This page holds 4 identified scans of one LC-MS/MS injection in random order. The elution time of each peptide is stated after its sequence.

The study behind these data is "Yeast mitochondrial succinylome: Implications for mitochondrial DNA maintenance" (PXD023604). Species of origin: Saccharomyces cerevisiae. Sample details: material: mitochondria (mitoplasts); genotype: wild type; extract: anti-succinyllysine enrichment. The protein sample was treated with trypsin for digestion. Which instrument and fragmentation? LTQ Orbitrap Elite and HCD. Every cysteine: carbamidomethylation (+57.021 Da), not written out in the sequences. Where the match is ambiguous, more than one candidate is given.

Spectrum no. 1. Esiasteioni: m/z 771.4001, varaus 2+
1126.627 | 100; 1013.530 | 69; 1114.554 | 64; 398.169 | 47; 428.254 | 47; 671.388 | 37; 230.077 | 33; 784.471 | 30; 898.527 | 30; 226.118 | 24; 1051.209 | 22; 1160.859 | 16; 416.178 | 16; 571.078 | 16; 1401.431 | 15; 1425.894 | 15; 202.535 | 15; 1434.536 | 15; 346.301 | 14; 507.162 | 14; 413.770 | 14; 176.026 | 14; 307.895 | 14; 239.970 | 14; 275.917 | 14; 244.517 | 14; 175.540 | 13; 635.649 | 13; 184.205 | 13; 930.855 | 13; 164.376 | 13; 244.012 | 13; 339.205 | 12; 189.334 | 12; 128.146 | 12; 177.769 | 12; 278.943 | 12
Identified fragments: 428.254 y4; 671.388 y6 +SR; 784.471 y7 +L; 898.527 y8 +N; 1013.530 y9 +D; 1126.627 y10 +L; 230.077 b2 +ND; 416.178 b4 +SV; 1114.554 b10; 398.169 b4-18; 226.118 int(PQ); 339.205 int(PQL)
Match: NDSVLDNLSRPQLA
Assignment confidence: 99%
Competing matches: none
Elution time: 114.1 minutes

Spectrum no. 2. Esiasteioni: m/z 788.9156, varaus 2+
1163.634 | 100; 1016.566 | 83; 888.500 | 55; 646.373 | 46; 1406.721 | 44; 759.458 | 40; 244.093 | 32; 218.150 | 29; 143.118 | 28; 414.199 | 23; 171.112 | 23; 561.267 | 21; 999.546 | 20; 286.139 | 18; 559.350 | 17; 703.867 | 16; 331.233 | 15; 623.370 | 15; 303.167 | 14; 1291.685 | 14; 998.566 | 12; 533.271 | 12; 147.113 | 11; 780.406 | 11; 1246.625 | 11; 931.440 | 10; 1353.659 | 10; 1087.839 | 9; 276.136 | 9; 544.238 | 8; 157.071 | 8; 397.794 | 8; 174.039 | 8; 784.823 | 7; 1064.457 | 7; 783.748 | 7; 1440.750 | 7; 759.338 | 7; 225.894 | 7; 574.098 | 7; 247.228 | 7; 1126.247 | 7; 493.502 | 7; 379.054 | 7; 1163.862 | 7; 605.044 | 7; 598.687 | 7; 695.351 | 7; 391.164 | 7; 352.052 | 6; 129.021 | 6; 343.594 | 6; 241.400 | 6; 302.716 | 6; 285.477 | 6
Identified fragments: 147.113 y1 +K; 218.150 y2 +A; 331.233 y3 +L; 559.350 y5 +DL; 646.373 y6 +S; 759.458 y7 +L; 888.500 y8 +E; 1016.566 y9 +Q; 1163.634 y10 +F; 1291.685 y11 +Q; 1406.721 y12 +D; 703.867 y12(2+); 171.112 b2 +AV; 286.139 b3 +D; 414.199 b4 +Q; 561.267 b5 +F; 931.440 b8 +QEL; 998.566 y9-18; 999.546 y9-17; 695.351 y12-17(2+); 544.238 b5-17; 143.118 a2; 533.271 a5; 780.406 precursor-17(2+); 244.093 int(DQ); 276.136 int(QF); 391.164 int(DQF)
Match: AVDQFQELSDLLAK
Assignment confidence: 99%
Competing matches: none
Elution time: 128.0 minutes

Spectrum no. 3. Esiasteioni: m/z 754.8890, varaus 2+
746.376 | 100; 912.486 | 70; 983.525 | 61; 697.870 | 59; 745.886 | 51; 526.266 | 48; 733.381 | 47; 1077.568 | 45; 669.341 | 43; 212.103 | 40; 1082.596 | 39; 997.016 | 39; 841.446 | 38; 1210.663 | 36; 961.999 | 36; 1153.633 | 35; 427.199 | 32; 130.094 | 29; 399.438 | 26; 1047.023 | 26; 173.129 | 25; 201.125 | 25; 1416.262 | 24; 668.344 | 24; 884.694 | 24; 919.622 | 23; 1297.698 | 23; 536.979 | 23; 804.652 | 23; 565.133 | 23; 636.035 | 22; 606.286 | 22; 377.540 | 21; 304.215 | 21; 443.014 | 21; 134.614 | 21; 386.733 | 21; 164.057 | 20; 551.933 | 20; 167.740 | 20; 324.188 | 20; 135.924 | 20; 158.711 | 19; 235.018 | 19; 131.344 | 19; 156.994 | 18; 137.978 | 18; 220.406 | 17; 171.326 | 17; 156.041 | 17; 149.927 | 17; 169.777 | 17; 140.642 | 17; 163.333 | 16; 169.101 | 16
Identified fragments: 841.446 y7; 912.486 y8 +A; 983.525 y9 +A; 1082.596 y10 +V; 1153.633 y11 +A; 1210.663 y12 +G; 1297.698 y13 +S; 697.870 y14(2+) +P; 212.103 b2 +NP; 427.199 b5 +SGA; 526.266 b6 +V; 668.344 b8 +AA; 745.886 precursor-18(2+); 746.376 precursor-17(2+); 173.129 int(SL-28); 201.125 int(SL)
Match: NPSGAVAAGSK[Succinyl]SLHL
Assignment confidence: 90%
Competing matches: none
Elution time: 103.1 minutes

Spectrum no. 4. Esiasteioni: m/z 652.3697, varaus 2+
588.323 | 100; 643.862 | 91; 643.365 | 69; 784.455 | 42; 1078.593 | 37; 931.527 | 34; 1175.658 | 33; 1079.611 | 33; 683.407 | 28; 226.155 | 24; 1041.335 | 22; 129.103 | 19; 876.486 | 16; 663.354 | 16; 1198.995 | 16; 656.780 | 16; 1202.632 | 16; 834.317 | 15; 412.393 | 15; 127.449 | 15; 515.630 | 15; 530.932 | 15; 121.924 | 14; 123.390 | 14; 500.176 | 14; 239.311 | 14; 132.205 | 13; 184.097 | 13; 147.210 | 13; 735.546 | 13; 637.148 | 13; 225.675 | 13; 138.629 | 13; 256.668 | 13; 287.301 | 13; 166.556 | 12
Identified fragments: 683.407 y5; 784.455 y6 +T; 931.527 y7 +F; 1078.593 y8 +F; 1175.658 y9 +P; 588.323 y9(2+); 226.155 b2 +KP; 643.365 precursor-18(2+); 643.862 precursor-17(2+)
Match: KPFFTPWKPR
Assignment confidence: 99%
Competing matches: none
Elution time: 90.6 minutes